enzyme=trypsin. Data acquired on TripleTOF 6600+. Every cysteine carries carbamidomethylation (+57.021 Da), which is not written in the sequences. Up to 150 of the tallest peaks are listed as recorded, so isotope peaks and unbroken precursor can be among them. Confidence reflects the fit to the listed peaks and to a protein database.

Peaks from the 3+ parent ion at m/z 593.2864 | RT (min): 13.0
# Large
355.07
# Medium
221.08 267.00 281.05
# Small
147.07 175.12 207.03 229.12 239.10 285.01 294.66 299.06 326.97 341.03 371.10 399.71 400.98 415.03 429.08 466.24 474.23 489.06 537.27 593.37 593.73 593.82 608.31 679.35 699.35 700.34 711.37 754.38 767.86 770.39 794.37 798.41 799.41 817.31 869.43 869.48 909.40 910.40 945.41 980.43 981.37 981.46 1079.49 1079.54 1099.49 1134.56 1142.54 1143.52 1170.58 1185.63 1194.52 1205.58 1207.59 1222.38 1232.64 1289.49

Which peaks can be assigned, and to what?
175.12 (y1 +R) | 466.24 (y4 +GFS) | 537.27 (y5 +A) | 608.31 (y6 +A) | 679.35 (y7 +A) | 794.37 (y8 +D) | 909.40 (y9 +D) | 980.43 (y10 +A) | 1079.49 (y11 +V) | 1207.59 (y12 +Q) | 474.23 (b4) | 699.35 (b6 +PQ) | 798.41 (b7 +V) | 399.71 (b7 2+) | 869.43 (b8 +A) | 1099.49 (b10 +DD) | 910.40 (y9 iso1)

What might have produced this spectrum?
* RTESPQVADDAAAGFSR (confidence 0.99)

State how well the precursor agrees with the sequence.
Theoretical m/z = 593.2870, thus error = -1.0 ppm.

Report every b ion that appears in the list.
b4, b6, b7, b8 and b10.

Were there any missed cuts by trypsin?
The sequence shows 1: after R1.

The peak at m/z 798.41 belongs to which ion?
m/z 798.41 is labelled b7, which refers to the first 7 residues (RTESPQV), charge 1+.